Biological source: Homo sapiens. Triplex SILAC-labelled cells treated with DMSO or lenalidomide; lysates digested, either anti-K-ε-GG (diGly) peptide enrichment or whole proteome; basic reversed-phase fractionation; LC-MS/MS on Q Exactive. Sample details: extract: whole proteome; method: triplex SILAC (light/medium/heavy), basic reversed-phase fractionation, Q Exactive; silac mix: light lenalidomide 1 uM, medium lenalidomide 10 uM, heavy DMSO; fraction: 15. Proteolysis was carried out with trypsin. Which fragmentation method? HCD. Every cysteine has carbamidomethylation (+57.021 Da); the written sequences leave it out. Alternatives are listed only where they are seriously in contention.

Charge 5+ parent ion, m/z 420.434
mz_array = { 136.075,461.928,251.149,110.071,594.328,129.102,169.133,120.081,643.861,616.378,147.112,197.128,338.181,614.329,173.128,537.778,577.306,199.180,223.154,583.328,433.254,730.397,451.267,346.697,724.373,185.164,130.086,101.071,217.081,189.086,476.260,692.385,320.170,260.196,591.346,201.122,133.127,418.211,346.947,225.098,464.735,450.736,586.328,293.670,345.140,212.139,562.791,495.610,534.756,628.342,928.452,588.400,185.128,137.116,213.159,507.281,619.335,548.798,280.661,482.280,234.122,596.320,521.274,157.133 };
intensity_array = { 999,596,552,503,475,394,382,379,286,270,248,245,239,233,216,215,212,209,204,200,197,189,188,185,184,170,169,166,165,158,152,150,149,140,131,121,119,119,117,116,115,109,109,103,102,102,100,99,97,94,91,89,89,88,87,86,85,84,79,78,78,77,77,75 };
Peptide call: LHSLYTPVIKDRDYHLK 99%
Modified residues: none | Formula: C97H152N26O26 | Calculated mass: 2097.1371 Da | Protein's organism: Homo sapiens | Order taken from the database: L1-H2, I9-D13, Y14-H15
Peak identities: 147.112: y1, 260.196: y2, 280.661: y4^2, 594.328: y9^2, 643.861: y10^2, 692.385: y11^2, 461.928: y11^3, 495.610: y12^3, 251.149: b2, 338.181: b3, 451.267: b4, 614.329: b5, 129.102: y1-H2O, 130.086: y1-NH3, 928.452: y7-H2O, 464.735: y7-H2O^2, 320.170: b3-H2O, 433.254: b4-H2O, 596.320: b5-H2O, 223.154: a2, 586.328: a5, 169.133: int. PV-CO, 173.128: int. SL-CO, 185.164: int. VI-CO, 197.128: int. PV, 201.122: int. SL, 213.159: int. VI, 225.098: int. HS, 110.071: immonium H, 136.075: immonium Y